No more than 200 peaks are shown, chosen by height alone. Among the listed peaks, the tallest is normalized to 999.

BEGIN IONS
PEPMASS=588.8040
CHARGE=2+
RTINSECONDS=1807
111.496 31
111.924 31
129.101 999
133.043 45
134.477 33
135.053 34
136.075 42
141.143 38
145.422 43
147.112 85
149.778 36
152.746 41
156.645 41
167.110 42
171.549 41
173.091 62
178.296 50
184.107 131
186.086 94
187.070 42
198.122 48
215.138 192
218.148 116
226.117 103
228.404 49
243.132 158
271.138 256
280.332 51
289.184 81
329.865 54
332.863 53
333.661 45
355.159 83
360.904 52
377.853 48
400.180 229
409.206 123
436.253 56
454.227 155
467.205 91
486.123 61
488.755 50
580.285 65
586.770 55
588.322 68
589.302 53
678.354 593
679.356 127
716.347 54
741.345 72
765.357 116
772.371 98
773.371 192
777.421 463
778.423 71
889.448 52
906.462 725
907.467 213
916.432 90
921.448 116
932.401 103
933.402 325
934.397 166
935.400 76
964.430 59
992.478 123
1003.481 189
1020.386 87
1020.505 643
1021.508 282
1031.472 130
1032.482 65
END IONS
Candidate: (cam)-VNEVNQFAAK
P(correct): 85%
PTMs: carbamidomethylation on the N-terminus
Molecular formula: C51H81N15O17
Calculated mass: 1175.5935 Da
Precursor mass error: -0.0 ppm
Intensity explained: 55%
Identified fragments:
  129.101 a1+
  147.112 y1+
  218.148 y2+
  271.138 b2+
  289.184 y3+
  400.180 b3+
  436.253 y4+
  580.285 p-NH3++
  678.354 y6+
  679.356 y6+ iso1
  741.345 b6+
  777.421 y7+
  778.423 y7+ iso1
  906.462 y8+
  907.467 y8+ iso1
  1003.481 y9-NH3+
  1020.505 y9+
  1021.508 y9+ iso1

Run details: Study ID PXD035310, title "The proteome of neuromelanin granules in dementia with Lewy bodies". Taxonomy: Homo sapiens. The enzyme used for digestion was trypsin. Note that the data were acquired on Orbitrap Fusion Lumos with HCD fragmentation.